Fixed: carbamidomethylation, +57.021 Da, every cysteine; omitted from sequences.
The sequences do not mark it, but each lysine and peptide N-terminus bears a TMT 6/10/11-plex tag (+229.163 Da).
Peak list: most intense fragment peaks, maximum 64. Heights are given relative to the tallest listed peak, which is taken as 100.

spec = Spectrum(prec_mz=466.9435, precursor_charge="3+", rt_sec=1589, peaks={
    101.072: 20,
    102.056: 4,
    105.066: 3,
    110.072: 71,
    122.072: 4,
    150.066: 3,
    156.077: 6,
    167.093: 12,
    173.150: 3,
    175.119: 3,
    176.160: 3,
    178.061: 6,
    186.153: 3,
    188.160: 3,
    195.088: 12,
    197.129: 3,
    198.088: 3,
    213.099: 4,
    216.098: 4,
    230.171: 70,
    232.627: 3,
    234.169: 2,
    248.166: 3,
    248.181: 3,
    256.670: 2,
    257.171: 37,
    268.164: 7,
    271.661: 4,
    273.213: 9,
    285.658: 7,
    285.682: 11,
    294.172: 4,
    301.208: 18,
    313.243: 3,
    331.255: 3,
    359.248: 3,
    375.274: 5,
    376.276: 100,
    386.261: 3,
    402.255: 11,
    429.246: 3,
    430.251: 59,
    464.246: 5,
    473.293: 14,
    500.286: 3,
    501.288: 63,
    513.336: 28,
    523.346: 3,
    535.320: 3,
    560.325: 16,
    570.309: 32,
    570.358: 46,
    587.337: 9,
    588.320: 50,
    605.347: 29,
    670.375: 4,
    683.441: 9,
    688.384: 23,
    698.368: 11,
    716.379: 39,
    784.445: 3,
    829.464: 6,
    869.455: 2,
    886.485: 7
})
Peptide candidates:
1. AEASQLGHK (confidence 99%)
Molecular formula: C55[13C]8H105N15[15N]2O18
Monoisotopic mass: 1397.8033 Da
Explained intensity: 84%
Bonds covered: 8 of 8
Protein match: Talin-1 (Tln1, P26039)
Protein's organism: Mus musculus
Neutral mass: 1397.809 Da
Residues the ladder does not order: none
Fragment ions:
m/z 376.276: y1
m/z 110.072: imm H
m/z 230.171: intact tag
m/z 501.288: b3
m/z 430.251: b2
m/z 588.320: b4
m/z 570.358: y3
m/z 716.379: b5
m/z 257.171: y2 2+
m/z 570.309: b4-H2O
m/z 513.336: y2
m/z 688.384: a5
m/z 101.072: imm Q
m/z 301.208: b1
m/z 560.325: a4
m/z 473.293: a3
m/z 167.093: int. GH-CO
m/z 195.088: int. GH
m/z 285.682: y3 2+
m/z 402.255: a2
m/z 698.368: b5-H2O
m/z 683.441: y4
m/z 273.213: a1
m/z 886.485: b7
m/z 829.464: b6
m/z 216.098: int. SQ
m/z 102.056: imm E
m/z 198.088: int. SQ-H2O
m/z 359.248: y1-NH3
m/z 869.455: b7-NH3

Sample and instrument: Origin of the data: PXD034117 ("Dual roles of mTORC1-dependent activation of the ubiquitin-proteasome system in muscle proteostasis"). Sample origin: Mus musculus. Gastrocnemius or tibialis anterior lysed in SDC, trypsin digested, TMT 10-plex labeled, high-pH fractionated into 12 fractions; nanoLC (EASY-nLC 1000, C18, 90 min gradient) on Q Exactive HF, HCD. Sample conditions: material: skeletal muscle. The peptides result from digestion with trypsin. Instrument of acquisition: Q Exactive HF.